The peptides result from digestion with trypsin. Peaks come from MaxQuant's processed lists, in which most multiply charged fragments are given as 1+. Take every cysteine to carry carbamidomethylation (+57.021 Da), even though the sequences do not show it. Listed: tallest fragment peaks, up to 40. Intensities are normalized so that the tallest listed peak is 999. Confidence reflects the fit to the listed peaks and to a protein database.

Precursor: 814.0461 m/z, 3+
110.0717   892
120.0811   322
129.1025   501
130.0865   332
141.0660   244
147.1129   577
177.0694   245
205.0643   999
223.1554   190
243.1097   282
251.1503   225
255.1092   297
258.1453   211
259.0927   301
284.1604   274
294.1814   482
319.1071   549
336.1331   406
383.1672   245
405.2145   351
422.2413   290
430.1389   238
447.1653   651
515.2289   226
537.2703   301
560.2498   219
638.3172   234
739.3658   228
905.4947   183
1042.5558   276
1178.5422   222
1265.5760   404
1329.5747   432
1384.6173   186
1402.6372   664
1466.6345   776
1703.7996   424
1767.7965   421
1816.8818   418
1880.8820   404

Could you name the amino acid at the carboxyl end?
Lysine (K)

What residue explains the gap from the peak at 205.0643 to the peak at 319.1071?
Measured gap 114.0428 versus residue mass 114.0429: a match to asparagine (N).

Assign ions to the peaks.
ion	m/z
y1 +K	147.11
y2 +F	294.18
y3 +Q	422.24
y4 +D	537.27
y5 +T	638.32
y6 +T	739.37
y11	1329.57
y12 +H	1466.63
y15 +STI	1767.80
y16 +I	1880.88
b2 +M[Oxidation]G	205.06
b3 +N	319.11
b4 +Q	447.17
b5 +I	560.25
y1-H2O	129.10
y1-NH3	130.09
y3-NH3	405.21
y10-CH4SO	1178.54
y11-CH4SO	1265.58
y12-CH4SO	1402.64
y15-CH4SO	1703.80
y16-CH4SO	1816.88
b2-CH4SO	141.07
b3-CH4SO	255.11
b4-CH4SO	383.17
b4-NH3	430.14
a2	177.07
int(IH-CO)	223.16
int(NQ)	243.11
int(IH)	251.15
immonium H	110.07
immonium F	120.08

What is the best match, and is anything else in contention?
M[Oxidation]GNQIISTIHSNM[Oxidation]QNTTDQFK
Assignment confidence: 99%

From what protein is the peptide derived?
E3 SUMO-protein ligase RanBP2 (LOC118263103, A0A9R0EG43, Spodoptera frugiperda), residues 863 to 883; it is shared, with other genes numbering 1.

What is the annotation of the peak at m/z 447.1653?
Assignment for m/z 447.1653: b4, i.e. the first 4 residues (MGNQ), charge 1+.

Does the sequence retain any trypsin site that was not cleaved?
No site was missed.